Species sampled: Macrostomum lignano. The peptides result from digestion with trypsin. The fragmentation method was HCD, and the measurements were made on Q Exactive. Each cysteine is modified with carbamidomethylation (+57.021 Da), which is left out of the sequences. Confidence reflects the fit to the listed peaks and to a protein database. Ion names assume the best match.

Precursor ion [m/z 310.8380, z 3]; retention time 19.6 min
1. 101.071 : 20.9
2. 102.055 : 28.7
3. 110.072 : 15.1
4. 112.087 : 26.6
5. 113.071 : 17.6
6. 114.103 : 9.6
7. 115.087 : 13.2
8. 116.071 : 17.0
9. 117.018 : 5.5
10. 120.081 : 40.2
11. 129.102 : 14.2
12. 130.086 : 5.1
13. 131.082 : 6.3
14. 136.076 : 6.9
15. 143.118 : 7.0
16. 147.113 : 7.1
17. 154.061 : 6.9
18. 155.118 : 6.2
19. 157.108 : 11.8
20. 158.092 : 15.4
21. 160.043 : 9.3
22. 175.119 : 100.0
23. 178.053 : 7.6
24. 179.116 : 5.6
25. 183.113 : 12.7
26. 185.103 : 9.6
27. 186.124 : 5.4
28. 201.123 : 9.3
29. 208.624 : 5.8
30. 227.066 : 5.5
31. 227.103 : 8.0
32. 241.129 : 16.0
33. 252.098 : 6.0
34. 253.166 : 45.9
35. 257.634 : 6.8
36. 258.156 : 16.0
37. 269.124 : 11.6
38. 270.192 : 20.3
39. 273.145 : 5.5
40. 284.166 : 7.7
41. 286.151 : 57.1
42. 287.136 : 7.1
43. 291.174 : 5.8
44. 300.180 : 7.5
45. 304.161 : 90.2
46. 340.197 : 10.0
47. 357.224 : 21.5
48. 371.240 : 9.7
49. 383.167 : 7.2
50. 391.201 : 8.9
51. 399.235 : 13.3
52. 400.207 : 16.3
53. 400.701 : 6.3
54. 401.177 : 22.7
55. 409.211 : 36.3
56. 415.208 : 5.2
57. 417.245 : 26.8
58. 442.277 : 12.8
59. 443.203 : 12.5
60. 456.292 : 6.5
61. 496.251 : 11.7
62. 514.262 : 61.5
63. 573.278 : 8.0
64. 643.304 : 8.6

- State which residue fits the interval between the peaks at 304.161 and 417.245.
  Gap of 113.084 observed, consistent with residue mass 113.084 for leucine or isoleucine (L/I).

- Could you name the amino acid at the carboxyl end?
  Arginine (R).

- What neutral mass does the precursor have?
  The expression (m/z − 1.00728) × 3 evaluates to 929.492 Da.

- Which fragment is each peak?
  y1 +R 175.12
y2 +E 304.16
y3 +L 417.25
y6²⁺ +RED 409.21
y6³⁺ 273.15
b2 +LR 270.19
b3 +E 399.24
b4 +D 514.26
b4²⁺ 257.63
y1-H2O 157.11
y1-NH3 158.09
y2-H2O 286.15
y2-NH3 287.14
y5-H2O 643.30
y6-H2O²⁺ 400.21
y6-NH3²⁺ 400.70
b2-NH3 253.17
b4-H2O 496.25
a3 371.24
int RED-H2O 383.17
int RED 401.18
imm E 102.06
imm R-NH3 112.09

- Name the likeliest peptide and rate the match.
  {"LREDLER": 0.90}